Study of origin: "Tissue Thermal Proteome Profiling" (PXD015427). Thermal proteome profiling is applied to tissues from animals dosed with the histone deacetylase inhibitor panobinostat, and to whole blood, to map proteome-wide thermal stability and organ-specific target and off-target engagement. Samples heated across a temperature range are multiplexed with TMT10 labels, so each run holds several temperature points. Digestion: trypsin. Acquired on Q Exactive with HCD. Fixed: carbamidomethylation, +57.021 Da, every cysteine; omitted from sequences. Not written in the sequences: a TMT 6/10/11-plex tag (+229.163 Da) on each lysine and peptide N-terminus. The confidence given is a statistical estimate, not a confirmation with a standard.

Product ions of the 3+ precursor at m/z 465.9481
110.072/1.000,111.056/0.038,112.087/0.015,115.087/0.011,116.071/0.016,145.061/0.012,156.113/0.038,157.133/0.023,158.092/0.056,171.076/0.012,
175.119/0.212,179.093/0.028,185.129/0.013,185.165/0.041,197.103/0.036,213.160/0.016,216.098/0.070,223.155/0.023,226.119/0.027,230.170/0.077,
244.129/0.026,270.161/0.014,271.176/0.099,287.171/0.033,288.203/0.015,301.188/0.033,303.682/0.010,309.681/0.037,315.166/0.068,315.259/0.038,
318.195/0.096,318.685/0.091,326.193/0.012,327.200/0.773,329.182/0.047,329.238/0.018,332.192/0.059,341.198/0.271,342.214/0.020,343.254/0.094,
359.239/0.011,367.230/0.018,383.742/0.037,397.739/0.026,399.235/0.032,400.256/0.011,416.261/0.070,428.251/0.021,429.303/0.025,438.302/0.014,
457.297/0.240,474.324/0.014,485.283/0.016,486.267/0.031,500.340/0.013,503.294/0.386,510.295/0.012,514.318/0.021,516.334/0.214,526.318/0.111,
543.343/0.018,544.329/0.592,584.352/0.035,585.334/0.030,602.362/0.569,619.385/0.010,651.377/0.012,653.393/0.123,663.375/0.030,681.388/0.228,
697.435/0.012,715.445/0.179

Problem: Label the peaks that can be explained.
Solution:
mz,ion
175.119,y1 +R
288.203,y2 +I
359.239,y3 +A
416.261,y4 +G
503.294,y5 +S
602.362,y6 +V
715.445,y7 +I
343.254,b1 +L
457.297,b2 +N
544.329,b3 +S
681.388,b4 +H
341.198,b4++
397.739,b5++ +I
158.092,y1-NH3
271.176,y2-NH3
342.214,y3-NH3
399.235,y4-NH3
485.283,y5-H2O
486.267,y5-NH3
584.352,y6-H2O
585.334,y6-NH3
697.435,y7-H2O
526.318,b3-H2O
663.375,b4-H2O
332.192,b4-H2O++
510.295,b8-H2O++
315.259,a1
429.303,a2
516.334,a3
653.393,a4
145.061,SG internal
157.133,AI-CO internal
185.129,AI internal
185.165,IV-CO internal
213.160,IV internal
216.098,SGA internal
226.119,VSG-H2O internal
244.129,VSG internal
315.166,VSGA internal
329.182,SGAI internal
110.072,H immonium
112.087,R-NH3 immonium
230.170,tag ion

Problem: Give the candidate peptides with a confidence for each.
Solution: LNSHIVSGAIR (99%)